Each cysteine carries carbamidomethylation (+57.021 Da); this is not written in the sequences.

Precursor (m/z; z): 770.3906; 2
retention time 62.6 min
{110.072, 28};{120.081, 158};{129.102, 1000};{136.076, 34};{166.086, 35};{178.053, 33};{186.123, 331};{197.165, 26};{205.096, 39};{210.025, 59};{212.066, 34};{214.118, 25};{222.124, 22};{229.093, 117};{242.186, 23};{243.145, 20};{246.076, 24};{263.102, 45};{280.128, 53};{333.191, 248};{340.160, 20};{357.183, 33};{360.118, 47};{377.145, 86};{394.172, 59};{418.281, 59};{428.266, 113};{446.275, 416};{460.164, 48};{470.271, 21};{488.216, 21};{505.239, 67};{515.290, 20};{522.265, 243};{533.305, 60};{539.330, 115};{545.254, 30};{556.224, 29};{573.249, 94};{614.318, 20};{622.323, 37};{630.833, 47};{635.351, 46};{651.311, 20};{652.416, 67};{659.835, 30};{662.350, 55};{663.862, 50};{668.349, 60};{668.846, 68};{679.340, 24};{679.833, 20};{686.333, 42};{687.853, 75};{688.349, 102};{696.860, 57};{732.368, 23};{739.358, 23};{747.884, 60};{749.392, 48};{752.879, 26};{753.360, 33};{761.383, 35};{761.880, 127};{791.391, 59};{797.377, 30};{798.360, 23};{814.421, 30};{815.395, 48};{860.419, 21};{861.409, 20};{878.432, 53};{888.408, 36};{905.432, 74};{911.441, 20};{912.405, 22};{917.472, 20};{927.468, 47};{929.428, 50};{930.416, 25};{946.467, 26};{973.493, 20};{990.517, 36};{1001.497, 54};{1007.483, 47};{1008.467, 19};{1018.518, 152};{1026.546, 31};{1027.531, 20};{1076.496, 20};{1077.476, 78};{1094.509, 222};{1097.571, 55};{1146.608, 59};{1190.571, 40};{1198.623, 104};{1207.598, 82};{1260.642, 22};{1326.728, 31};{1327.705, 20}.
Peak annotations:
166.086 → y1
280.128 → y2
394.172 → y3
522.265 → y4
635.351 → y5
749.392 → y6
878.432 → y7
1007.483 → y8
1094.509 → y9
1207.598 → y10
668.349 → y11++
696.860 → y12++
205.096 → b2
333.191 → b3
446.275 → b4
533.305 → b5
662.350 → b6
791.391 → b7
905.432 → b8
1018.518 → b9
1146.608 → b10
1260.642 → b11
630.833 → b11++
687.853 → b12++
263.102 → y2-NH3
377.145 → y3-NH3
505.239 → y4-NH3
732.368 → y6-NH3
860.419 → y7-H2O
861.409 → y7-NH3
1076.496 → y9-H2O
1077.476 → y9-NH3
1190.571 → y10-NH3
659.835 → y11-NH3++
688.349 → y12-NH3++
428.266 → b4-H2O
515.290 → b5-H2O
888.408 → b8-NH3
1001.497 → b9-NH3
622.323 → b11-NH3++
679.340 → b12-NH3++
418.281 → a4
990.517 → a9
761.383 → parent-H2O++
761.880 → parent-NH3++
186.123 → internal-GK
229.093 → internal-NN
242.186 → internal-KI
243.145 → internal-KN
460.164 → internal-SEEN
470.271 → internal-NIKN
120.081 → immonium F
668.846 → y11++ M+1
Top hit: FGKISEENIKNNF (confidence 0.99)
Elemental formula: C69H106N18O22 | Monoisotopic mass: 1538.7729 Da | Matched intensity: 61% | Bond coverage: 12 of 12 | Protein's organism: Homo sapiens | Order taken from the database: none

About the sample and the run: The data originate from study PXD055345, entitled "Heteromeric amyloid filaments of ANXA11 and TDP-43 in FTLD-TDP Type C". Origin (species): Homo sapiens. The digesting enzyme was chymotrypsin. Acquisition details: instrument Q Exactive Plus, fragmentation HCD.